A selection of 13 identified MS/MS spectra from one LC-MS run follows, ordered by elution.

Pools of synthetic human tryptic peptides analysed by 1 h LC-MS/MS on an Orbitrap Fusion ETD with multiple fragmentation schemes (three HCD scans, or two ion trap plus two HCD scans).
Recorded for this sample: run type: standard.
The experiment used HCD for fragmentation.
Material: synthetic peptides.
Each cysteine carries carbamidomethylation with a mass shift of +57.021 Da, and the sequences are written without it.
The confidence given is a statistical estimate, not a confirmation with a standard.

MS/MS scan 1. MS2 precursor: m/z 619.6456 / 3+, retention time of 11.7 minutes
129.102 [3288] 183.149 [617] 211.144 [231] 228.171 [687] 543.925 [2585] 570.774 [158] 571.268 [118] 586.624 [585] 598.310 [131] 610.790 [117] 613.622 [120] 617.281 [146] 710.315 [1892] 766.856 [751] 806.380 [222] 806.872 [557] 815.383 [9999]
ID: VKPIGENNENEQSSRR - good, 90%
Monoisotopic mass: 1855.9137 Da | Intensity explained: 80% | Residues whose order the peaks leave open: G5-E6, N7-R16
Ions assigned: b2-NH3+ 211.144 | b2+ 228.171 | y14+++ 543.925 | y15+++ 586.624 | y10++ 617.281 | y12++ 710.315 | y13++ 766.856 | y14-H2O++ 806.380 | y14-NH3++ 806.872 | y14++ 815.383

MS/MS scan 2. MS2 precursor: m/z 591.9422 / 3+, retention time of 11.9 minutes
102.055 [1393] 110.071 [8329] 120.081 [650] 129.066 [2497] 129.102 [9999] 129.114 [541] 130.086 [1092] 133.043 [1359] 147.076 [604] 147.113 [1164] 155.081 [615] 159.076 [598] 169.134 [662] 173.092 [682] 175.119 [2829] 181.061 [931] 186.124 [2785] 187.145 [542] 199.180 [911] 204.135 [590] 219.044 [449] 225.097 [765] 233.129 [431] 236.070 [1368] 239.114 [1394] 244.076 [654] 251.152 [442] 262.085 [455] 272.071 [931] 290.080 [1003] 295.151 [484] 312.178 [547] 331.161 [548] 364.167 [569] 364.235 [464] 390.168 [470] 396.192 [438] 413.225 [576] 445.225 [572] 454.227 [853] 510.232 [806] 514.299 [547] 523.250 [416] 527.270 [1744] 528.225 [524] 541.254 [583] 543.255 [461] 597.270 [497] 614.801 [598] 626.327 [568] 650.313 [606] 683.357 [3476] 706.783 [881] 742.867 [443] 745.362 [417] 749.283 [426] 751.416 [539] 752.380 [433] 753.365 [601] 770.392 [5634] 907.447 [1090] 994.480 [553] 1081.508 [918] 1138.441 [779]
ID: ECGKAFSSHSGVNTHR - firm, 99%
Monoisotopic mass: 1772.8013 Da | Intensity explained: 59% | Residues whose order the peaks leave open: E1-C2, G3-K4
Ions assigned: a1+ 102.055 | immonium H 110.071 | immonium F 120.081 | immonium R 129.114 | immonium C(cam) 133.043 | y1+ 175.119 | int. GK 186.124 | int. SH 225.097 | int. TH 239.114 | a2+ 262.085 | b2-H2O+ 272.071 | b2+ 290.080 | y2-NH3+ 295.151 | y2+ 312.178 | y3-NH3+ 396.192 | y3+ 413.225 | y8-H2O++ 445.225 | y8++ 454.227 | y4-NH3+ 510.232 | y4+ 527.270 | b5-H2O+ 528.225 | y10++ 541.254 | y11++ 614.801 | y5+ 626.327 | y12++ 650.313 | y6+ 683.357 | y14++ 742.867 | y7-H2O+ 752.380 | y7-NH3+ 753.365 | y7+ 770.392 | y8+ 907.447 | y9+ 994.480 | y10+ 1081.508

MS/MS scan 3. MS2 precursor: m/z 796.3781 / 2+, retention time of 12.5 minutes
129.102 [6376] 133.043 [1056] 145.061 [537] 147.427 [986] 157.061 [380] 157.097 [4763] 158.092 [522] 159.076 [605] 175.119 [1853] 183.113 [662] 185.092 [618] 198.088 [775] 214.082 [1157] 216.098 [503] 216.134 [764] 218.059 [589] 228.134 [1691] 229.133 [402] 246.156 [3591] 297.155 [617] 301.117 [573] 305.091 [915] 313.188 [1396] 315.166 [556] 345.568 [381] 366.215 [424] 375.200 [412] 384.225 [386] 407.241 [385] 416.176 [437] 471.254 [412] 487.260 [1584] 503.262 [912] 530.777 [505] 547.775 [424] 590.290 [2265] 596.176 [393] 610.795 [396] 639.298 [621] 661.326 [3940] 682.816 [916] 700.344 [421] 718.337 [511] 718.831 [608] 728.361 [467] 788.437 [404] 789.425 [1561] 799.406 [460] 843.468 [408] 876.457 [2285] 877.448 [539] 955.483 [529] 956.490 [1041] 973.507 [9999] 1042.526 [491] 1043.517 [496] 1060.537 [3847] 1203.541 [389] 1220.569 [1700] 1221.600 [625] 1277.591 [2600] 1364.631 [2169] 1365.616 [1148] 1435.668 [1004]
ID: GVASGCSPSKASQEAR - firm, 99%
Monoisotopic mass: 1590.7420 Da | Intensity explained: 87% | Residues whose order the peaks leave open: G1-V2
Ions assigned: a2+ 129.102 | immonium C(cam) 133.043 | int. SG 145.061 | b2+ 157.097 | y1-NH3+ 158.092 | int. AS 159.076 | y1+ 175.119 | int. SP 185.092 | int. SQ-H2O 198.088 | int. SQ 216.098 | int. SK 216.134 | int. GC 218.059 | b3+ 228.134 | y2-NH3+ 229.133 | y2+ 246.156 | b4-H2O+ 297.155 | int. SGC 305.091 | int. PSK 313.188 | b4+ 315.166 | y3+ 375.200 | int. PSKA 384.225 | int. ASQE 416.176 | int. PSKAS 471.254 | y9++ 487.260 | y4+ 503.262 | y10++ 530.777 | y5+ 590.290 | y11++ 610.795 | y12++ 639.298 | y6+ 661.326 | y13++ 682.816 | y14++ 718.337 | y7+ 789.425 | y8+ 876.457 | y9-H2O+ 955.483 | y9-NH3+ 956.490 | y9+ 973.507 | y10-H2O+ 1042.526 | y10-NH3+ 1043.517 | y10+ 1060.537 | y11-NH3+ 1203.541 | y11+ 1220.569 | y12+ 1277.591 | y13+ 1364.631 | y14+ 1435.668

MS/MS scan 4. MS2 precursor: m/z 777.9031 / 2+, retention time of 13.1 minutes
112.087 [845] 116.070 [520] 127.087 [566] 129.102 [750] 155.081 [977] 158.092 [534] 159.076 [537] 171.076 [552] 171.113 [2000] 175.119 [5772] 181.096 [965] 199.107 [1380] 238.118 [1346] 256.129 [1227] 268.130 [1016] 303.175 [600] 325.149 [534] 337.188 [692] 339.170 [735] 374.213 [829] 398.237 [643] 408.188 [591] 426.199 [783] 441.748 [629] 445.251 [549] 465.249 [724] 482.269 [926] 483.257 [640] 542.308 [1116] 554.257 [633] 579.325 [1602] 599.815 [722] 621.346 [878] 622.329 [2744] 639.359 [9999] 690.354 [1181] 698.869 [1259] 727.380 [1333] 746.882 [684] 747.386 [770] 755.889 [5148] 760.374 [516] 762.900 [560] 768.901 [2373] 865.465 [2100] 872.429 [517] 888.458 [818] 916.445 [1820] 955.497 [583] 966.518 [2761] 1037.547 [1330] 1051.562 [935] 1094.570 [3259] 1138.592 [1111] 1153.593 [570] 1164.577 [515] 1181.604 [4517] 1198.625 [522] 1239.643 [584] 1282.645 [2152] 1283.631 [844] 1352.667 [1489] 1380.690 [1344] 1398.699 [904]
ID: TGPTSGATSRPPAAQR - firm, 99%
Monoisotopic mass: 1553.7910 Da | Intensity explained: 74% | Residues whose order the peaks leave open: S5-T8, S9-R10
Ions assigned: immonium R-NH3 112.087 | int. GP-CO 127.087 | int. GP 155.081 | y1-NH3+ 158.092 | b2+ 159.076 | int. PT-CO 171.113 | y1+ 175.119 | int. PT-H2O 181.096 | int. PT 199.107 | b3-H2O+ 238.118 | b3+ 256.129 | y2+ 303.175 | int. PPAA 337.188 | b4-H2O+ 339.170 | y3+ 374.213 | b5-H2O+ 426.199 | y8++ 441.748 | y4+ 445.251 | int. PPAAQ 465.249 | y5+ 542.308 | b7-H2O+ 554.257 | y12++ 599.815 | y6-NH3+ 622.329 | y6+ 639.359 | y14-NH3++ 690.354 | y14++ 698.869 | y15++ 727.380 | precursor-H2O++ 768.901 | y8-NH3+ 865.465 | a10+ 888.458 | b10+ 916.445 | y9-NH3+ 966.518 | y10-NH3+ 1037.547 | y11-NH3+ 1094.570 | a13+ 1153.593 | b13-NH3+ 1164.577 | b13+ 1181.604 | y12+ 1198.625 | y13-NH3+ 1282.645 | b15+ 1380.690

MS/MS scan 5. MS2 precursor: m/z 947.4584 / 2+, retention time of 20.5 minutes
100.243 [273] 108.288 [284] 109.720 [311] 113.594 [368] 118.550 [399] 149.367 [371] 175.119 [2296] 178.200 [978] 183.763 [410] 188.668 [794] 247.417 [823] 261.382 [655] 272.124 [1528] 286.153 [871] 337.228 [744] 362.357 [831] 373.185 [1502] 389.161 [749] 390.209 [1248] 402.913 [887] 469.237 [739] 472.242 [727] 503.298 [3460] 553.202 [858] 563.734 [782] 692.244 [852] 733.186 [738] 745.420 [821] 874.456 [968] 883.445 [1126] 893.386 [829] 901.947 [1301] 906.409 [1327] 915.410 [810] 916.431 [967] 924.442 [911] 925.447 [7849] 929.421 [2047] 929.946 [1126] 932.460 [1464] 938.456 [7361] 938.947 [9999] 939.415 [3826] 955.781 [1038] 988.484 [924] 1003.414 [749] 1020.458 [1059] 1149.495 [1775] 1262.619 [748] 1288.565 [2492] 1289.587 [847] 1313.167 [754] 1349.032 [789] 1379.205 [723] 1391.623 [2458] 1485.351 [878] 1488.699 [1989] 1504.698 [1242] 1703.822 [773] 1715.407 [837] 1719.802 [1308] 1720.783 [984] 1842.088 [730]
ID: STTVTVRENCNEISQR - good, 90%
Monoisotopic mass: 1892.9010 Da | Intensity explained: 50% | Residues whose order the peaks leave open: S1-R7, C10-E12, S14-Q15
Ions assigned: y1+ 175.119 | b3-H2O+ 272.124 | y2-NH3+ 286.153 | y3-NH3+ 373.185 | y3+ 390.209 | b5-H2O+ 472.242 | y4+ 503.298 | b7+ 745.420 | b8+ 874.456 | y7+ 906.409 | precursor-H2O++ 938.456 | precursor-NH3++ 938.947 | y8-NH3+ 1003.414 | y8+ 1020.458 | y9+ 1149.495 | y10-NH3+ 1288.565 | b12+ 1391.623 | y12-NH3+ 1488.699 | b13+ 1504.698 | b15+ 1719.802

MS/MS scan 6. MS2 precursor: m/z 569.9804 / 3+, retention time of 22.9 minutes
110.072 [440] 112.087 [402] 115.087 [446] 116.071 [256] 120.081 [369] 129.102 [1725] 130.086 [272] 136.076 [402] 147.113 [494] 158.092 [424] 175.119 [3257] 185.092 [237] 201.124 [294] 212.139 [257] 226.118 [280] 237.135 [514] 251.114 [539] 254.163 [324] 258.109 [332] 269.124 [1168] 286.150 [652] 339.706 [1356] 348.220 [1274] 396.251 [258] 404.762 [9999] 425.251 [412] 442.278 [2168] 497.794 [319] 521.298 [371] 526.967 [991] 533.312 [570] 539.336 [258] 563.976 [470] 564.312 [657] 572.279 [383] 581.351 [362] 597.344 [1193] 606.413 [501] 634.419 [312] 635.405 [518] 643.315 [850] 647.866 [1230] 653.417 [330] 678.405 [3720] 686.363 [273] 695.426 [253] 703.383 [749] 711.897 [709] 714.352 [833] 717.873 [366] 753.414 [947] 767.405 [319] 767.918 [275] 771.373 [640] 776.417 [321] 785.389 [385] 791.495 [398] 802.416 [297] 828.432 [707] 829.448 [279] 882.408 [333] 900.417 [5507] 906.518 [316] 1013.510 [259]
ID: ERQTGAAADIPRPAVR - firm, 99%
Monoisotopic mass: 1706.9176 Da | Intensity explained: 78% | Residues whose order the peaks leave open: P11-R12, P13-A14
Ions assigned: immonium R-NH3 112.087 | y1-NH3+ 158.092 | y1+ 175.119 | int. PR 254.163 | int. AAD 258.109 | b2-NH3+ 269.124 | b2+ 286.150 | y6-NH3++ 339.706 | y6++ 348.220 | y7-NH3++ 396.251 | y7++ 404.762 | y4-NH3+ 425.251 | y4+ 442.278 | y9++ 497.794 | y15+++ 526.967 | y10++ 533.312 | precursor-H2O+++ 563.976 | precursor-H2O+++ iso1 564.312 | b5+ 572.279 | y5-NH3+ 581.351 | y12++ 597.344 | b6+ 643.315 | y13++ 647.866 | y6-NH3+ 678.405 | a7+ 686.363 | y6+ 695.426 | y14-NH3++ 703.383 | y14++ 711.897 | b7+ 714.352 | b14++ 717.873 | b15++ 767.405 | b8+ 785.389 | y7-NH3+ 791.495 | b9-H2O+ 882.408 | b9+ 900.417 | y8-NH3+ 906.518 | b10+ 1013.510

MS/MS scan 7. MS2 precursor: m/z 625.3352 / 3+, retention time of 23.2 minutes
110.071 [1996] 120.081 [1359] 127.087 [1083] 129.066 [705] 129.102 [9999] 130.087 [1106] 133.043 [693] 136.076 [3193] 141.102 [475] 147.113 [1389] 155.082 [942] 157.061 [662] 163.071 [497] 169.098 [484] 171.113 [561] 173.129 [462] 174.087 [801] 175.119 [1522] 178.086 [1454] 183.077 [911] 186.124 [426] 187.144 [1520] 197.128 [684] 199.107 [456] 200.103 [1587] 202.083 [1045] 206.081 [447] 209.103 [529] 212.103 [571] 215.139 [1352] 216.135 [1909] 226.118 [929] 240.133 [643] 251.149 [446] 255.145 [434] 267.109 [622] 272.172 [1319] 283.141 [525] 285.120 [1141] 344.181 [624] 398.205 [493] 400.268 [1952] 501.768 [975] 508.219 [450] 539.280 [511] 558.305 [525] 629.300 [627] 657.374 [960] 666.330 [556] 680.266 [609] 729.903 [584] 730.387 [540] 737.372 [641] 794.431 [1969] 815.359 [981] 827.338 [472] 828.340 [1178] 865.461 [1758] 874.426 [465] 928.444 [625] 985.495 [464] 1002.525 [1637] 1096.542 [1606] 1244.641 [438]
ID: NSTLTLEIHAHQEPRK - firm, 99%
Monoisotopic mass: 1872.9806 Da | Intensity explained: 44% | Residues whose order the peaks leave open: N1-S2, T3-L4, T5-L6, Q12-E13, P14-R15
Ions assigned: immonium H 110.071 | y1-H2O+ 129.102 | y1-NH3+ 130.087 | y1+ 147.113 | a2+ 174.087 | b2+ 202.083 | b3-H2O+ 285.120 | int. TLE 344.181 | b4-H2O+ 398.205 | y3+ 400.268 | y8++ 501.768 | y9++ 558.305 | y5+ 657.374 | y12++ 729.903 | y6+ 794.431 | y7+ 865.461 | y8-NH3+ 985.495 | y8+ 1002.525 | y10+ 1244.641

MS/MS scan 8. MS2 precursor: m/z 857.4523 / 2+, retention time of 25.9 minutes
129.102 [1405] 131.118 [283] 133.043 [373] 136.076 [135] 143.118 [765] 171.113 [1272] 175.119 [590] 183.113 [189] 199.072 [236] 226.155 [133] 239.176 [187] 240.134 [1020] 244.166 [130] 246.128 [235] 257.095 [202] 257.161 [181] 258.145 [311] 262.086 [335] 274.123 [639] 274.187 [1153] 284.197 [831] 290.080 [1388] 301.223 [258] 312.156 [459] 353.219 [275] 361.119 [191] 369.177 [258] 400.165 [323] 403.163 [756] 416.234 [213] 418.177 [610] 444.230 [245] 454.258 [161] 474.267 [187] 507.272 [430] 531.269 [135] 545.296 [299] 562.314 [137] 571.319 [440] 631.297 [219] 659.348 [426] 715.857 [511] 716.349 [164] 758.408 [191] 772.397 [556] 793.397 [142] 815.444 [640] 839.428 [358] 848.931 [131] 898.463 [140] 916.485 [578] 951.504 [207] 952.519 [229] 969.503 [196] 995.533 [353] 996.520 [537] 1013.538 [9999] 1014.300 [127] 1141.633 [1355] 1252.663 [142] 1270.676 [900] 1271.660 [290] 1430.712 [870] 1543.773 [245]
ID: AVLCEKPTGVNAAEVR - firm, 99%
Monoisotopic mass: 1712.8880 Da | Intensity explained: 81% | Residues whose order the peaks leave open: A1-V2, N11-A12, A13-E14
Ions assigned: immonium C(cam) 133.043 | a2+ 143.118 | b2+ 171.113 | y1+ 175.119 | int. KP 226.155 | int. EK-H2O 240.134 | int. LC-CO 246.128 | y2-NH3+ 257.161 | int. EK 258.145 | int. CE-CO 262.086 | int. LC 274.123 | y2+ 274.187 | b3+ 284.197 | int. CE 290.080 | int. CEK-H2O 400.165 | int. LCE 403.163 | a4+ 416.234 | int. CEK 418.177 | b4+ 444.230 | y4+ 474.267 | y10++ 507.272 | y11-H2O++ 562.314 | y11++ 571.319 | y6+ 659.348 | y13++ 715.857 | y7+ 758.408 | y14++ 772.397 | y8+ 815.444 | precursor-NH3++ 848.931 | y9+ 916.485 | y10-H2O+ 995.533 | y10-NH3+ 996.520 | y10+ 1013.538 | y11+ 1141.633 | y12-H2O+ 1252.663 | y12+ 1270.676 | y13+ 1430.712 | y14+ 1543.773

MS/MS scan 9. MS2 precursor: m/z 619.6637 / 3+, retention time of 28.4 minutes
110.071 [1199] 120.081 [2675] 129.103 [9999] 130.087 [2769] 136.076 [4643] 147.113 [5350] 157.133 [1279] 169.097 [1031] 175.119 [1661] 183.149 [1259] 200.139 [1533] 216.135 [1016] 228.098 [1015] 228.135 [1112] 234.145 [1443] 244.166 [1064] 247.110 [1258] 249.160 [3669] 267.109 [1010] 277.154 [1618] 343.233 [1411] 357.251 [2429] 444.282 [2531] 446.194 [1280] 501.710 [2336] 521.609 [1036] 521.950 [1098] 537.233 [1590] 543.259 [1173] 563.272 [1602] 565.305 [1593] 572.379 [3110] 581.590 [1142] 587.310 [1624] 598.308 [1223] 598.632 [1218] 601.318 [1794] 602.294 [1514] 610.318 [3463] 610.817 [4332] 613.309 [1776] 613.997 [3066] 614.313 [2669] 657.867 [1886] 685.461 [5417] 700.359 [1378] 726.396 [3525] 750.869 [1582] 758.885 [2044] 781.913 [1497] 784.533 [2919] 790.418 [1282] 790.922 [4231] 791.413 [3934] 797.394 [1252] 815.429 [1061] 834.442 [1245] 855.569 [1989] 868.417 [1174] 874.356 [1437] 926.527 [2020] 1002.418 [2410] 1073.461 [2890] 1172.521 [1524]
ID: YLEHSDEQAVIKSPLK - firm, 99%
Monoisotopic mass: 1855.9680 Da | Intensity explained: 58% | Residues whose order the peaks leave open: Y1-L2, S5-E7, P14-L15
Ions assigned: immonium H 110.071 | y1-H2O+ 129.103 | y1-NH3+ 130.087 | immonium Y 136.076 | y1+ 147.113 | int. KS 216.135 | a2+ 249.160 | int. EH 267.109 | b2+ 277.154 | y6++ 343.233 | y3+ 357.251 | y4+ 444.282 | b8++ 501.710 | b9++ 537.233 | b4+ 543.259 | y5+ 572.379 | precursor-NH3+++ 613.997 | y12++ 657.867 | y6+ 685.461 | y13++ 726.396 | b13++ 750.869 | y14-H2O++ 781.913 | y7+ 784.533 | y14++ 790.922 | y8+ 855.569 | b7+ 874.356 | b8+ 1002.418 | b9+ 1073.461 | b10+ 1172.521

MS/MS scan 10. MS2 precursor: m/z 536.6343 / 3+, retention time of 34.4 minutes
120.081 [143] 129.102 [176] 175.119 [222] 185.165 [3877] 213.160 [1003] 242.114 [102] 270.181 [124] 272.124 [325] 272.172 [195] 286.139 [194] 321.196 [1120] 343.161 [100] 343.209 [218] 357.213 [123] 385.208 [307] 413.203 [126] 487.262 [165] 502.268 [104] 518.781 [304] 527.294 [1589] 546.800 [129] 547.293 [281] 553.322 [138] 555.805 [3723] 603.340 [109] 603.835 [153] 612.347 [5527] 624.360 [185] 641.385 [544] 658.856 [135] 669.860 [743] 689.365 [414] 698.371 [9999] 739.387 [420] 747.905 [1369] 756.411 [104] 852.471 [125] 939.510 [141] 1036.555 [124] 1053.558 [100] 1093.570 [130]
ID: LVGDLGPSLDAARAPR - firm, 99%
Monoisotopic mass: 1606.8791 Da | Intensity explained: 96% | Residues whose order the peaks leave open: P7-L9, A11-R13
Ions assigned: y1+ 175.119 | a2+ 185.165 | b2+ 213.160 | int. GPS 242.114 | b3+ 270.181 | int. VGD 272.124 | y2+ 272.172 | int. GDL 286.139 | y6++ 321.196 | int. GDLG 343.161 | y3+ 343.209 | a4+ 357.213 | b4+ 385.208 | int. PSLD 413.203 | y10-NH3++ 518.781 | y10++ 527.294 | y11-H2O++ 546.800 | y11-NH3++ 547.293 | y5-NH3+ 553.322 | y11++ 555.805 | y12-H2O++ 603.340 | y12-NH3++ 603.835 | y12++ 612.347 | y6-NH3+ 624.360 | y6+ 641.385 | y13++ 669.860 | y14-H2O++ 689.365 | y14++ 698.371 | y15++ 747.905 | y7+ 756.411 | y9-NH3+ 939.510 | y10-NH3+ 1036.555 | y11-NH3+ 1093.570

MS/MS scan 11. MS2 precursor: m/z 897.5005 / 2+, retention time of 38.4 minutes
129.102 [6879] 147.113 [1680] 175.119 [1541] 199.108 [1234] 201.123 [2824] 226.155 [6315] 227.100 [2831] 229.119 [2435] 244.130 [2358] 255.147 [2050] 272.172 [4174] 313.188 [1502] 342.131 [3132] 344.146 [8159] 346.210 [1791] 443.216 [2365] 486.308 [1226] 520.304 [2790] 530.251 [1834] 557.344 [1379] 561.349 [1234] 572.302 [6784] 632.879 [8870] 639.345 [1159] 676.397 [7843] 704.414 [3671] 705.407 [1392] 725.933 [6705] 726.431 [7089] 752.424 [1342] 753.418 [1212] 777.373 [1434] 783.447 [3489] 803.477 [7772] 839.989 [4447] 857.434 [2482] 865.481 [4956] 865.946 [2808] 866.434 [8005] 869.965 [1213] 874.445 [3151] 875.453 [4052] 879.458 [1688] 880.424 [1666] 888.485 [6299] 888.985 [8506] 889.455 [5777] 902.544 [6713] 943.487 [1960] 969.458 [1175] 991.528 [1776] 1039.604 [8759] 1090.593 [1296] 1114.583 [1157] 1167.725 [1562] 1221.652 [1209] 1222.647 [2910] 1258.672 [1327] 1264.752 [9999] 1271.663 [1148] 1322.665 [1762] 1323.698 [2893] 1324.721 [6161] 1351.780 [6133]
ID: DIDVSPKHVVFATIPR - firm, 99%
Monoisotopic mass: 1792.9836 Da | Intensity explained: 62% | Residues whose order the peaks leave open: P6-K7, T13-I14
Ions assigned: y1+ 175.119 | a2+ 201.123 | int. PK 226.155 | b2+ 229.119 | y2-NH3+ 255.147 | y2+ 272.172 | int. SPK 313.188 | b3+ 344.146 | b4+ 443.216 | y4+ 486.308 | y9++ 520.304 | b5+ 530.251 | y5+ 557.344 | int. PKHVV 561.349 | y11++ 632.879 | y12++ 676.397 | y6+ 704.414 | y13++ 725.933 | y13++ iso1 726.431 | b14-NH3++ 753.418 | y14++ 783.447 | y7+ 803.477 | y15++ 839.989 | b8-H2O+ 874.445 | precursor-H2O++ 888.485 | precursor-NH3++ 888.985 | y8+ 902.544 | b9+ 991.528 | y9+ 1039.604 | b10+ 1090.593 | y11+ 1264.752 | y12+ 1351.780

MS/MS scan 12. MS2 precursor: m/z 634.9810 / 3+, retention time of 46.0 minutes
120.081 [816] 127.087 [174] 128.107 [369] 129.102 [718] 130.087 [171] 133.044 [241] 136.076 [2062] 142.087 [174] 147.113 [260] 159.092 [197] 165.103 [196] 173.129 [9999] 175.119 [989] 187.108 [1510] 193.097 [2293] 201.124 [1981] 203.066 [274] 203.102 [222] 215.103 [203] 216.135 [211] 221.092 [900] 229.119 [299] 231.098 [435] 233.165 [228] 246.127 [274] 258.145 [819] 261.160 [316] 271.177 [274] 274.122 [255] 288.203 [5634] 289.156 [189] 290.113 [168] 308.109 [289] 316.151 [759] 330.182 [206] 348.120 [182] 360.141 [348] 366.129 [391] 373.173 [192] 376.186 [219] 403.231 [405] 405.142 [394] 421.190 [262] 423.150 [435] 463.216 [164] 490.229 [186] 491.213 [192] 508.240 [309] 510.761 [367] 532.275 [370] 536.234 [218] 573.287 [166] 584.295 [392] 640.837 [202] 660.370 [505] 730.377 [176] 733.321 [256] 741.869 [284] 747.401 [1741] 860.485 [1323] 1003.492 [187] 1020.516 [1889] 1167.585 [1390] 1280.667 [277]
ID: SLGYSDLFCLSKEDLR - firm, 99%
Monoisotopic mass: 1901.9193 Da | Intensity explained: 86% | Residues whose order the peaks leave open: S1-L2
Ions assigned: immonium F 120.081 | immonium C(cam) 133.044 | immonium Y 136.076 | a2+ 173.129 | y1+ 175.119 | int. GY-CO 193.097 | b2+ 201.124 | int. SD 203.066 | int. SK 216.135 | int. GY 221.092 | int. DL 229.119 | int. LF-CO 233.165 | int. CL-CO 246.127 | b3+ 258.145 | int. LF 261.160 | y2-NH3+ 271.177 | int. CL 274.122 | y2+ 288.203 | int. FC 308.109 | int. SDL 316.151 | int. YSD-H2O 348.120 | int. YSD 366.129 | int. KED 373.173 | int. DLF 376.186 | y3+ 403.231 | int. LFC 421.190 | int. GYSD 423.150 | int. SDLF 463.216 | b5-H2O+ 490.229 | b5+ 508.240 | y8++ 510.761 | y4+ 532.275 | y9++ 584.295 | y10++ 640.837 | y5+ 660.370 | y6-NH3+ 730.377 | y12++ 741.869 | y6+ 747.401 | y7+ 860.485 | y8-NH3+ 1003.492 | y8+ 1020.516 | y9+ 1167.585 | y10+ 1280.667

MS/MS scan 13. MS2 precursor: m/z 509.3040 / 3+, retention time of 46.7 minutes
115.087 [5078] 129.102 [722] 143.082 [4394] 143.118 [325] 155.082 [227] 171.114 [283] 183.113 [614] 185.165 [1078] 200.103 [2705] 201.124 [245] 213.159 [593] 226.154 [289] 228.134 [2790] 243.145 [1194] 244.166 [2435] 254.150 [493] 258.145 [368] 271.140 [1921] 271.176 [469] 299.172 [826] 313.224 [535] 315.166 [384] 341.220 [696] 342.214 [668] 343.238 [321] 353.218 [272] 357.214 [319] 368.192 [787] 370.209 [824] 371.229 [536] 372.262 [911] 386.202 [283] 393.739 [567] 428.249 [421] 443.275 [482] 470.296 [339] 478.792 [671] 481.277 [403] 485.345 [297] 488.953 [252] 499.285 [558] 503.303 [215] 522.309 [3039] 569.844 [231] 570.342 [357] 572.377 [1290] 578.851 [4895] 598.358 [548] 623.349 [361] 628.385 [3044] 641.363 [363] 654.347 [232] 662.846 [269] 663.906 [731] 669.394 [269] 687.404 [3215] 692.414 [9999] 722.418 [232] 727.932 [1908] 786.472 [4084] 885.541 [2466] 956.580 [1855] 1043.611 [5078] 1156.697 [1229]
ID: AAGAVISAVVDSIKPK - firm, 99%
Monoisotopic mass: 1524.8875 Da | Intensity explained: 92% | Residues whose order the peaks leave open: P15-K16
Ions assigned: a2+ 115.087 | y1-H2O+ 129.102 | b2+ 143.082 | int. AV-CO 143.118 | int. AV 171.114 | int. IS-H2O 183.113 | int. VI-CO 185.165 | b3+ 200.103 | int. IS 201.124 | int. VI 213.159 | y2-H2O+ 226.154 | int. GAV 228.134 | a4+ 243.145 | y2+ 244.166 | int. SAV 258.145 | b4+ 271.140 | int. AGAV 299.172 | int. GAVI 341.220 | a5+ 342.214 | int. SAVV 357.214 | b5+ 370.209 | int. AVIS 371.229 | y3+ 372.262 | y7++ 393.739 | y8++ 443.275 | y9++ 478.792 | y4+ 485.345 | precursor-H2O+++ 503.303 | y10++ 522.309 | y11-H2O++ 569.844 | y11-NH3++ 570.342 | y5+ 572.377 | y11++ 578.851 | b8-H2O+ 623.349 | y12++ 628.385 | b8+ 641.363 | y13++ 663.906 | y6-H2O+ 669.394 | y6+ 687.404 | y14++ 692.414 | b9-H2O+ 722.418 | y15++ 727.932 | y7+ 786.472 | y8+ 885.541 | y9+ 956.580 | y10+ 1043.611 | y11+ 1156.697